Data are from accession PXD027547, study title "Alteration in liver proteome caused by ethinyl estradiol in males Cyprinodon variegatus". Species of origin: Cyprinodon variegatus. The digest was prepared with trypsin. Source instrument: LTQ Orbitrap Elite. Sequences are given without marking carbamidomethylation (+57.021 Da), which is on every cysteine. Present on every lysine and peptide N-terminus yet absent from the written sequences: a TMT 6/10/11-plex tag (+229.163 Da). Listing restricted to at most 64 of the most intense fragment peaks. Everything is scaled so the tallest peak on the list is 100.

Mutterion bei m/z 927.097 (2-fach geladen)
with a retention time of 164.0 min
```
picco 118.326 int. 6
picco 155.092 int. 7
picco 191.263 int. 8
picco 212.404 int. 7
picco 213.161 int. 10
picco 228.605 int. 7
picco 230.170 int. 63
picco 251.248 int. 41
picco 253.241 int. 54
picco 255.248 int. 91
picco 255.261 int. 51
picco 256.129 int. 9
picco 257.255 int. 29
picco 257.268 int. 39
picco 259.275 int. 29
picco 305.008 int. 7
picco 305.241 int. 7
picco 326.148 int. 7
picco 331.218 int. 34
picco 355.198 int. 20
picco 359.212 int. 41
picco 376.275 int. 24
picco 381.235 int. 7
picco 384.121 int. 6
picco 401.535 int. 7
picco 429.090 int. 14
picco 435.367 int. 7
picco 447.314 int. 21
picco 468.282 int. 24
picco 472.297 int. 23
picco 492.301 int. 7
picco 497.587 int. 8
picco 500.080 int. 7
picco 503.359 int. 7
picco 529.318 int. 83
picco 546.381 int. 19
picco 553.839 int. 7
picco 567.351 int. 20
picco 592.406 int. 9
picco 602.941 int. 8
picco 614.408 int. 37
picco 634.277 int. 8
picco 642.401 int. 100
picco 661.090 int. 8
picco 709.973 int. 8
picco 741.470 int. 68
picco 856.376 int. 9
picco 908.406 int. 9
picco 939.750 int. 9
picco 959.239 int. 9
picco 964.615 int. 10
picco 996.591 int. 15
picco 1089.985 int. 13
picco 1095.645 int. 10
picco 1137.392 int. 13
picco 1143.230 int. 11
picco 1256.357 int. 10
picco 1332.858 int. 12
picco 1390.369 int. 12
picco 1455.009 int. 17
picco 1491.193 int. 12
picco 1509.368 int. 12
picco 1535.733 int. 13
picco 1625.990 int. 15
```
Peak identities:
tag ion 230.170
internal-PSA 256.129
a1 331.218
internal-VPSA 355.198
b1 359.212
y1 376.275
y2 447.314
internal-PSAVL 468.282
b2 472.297
b3 529.318
y3 546.381
internal-PSAVLV 567.351
a4 614.408
b4 642.401
b5 741.470
b8 996.591
Possible sequences:
1. ELGLVPSAVLVVAK: 99%
Modifications: only the fixed ones
Theoretical neutral mass: 1852.1803 Da
Matched intensity: 46%
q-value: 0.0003
Stretches of unproven order: P6-A8, V9-V11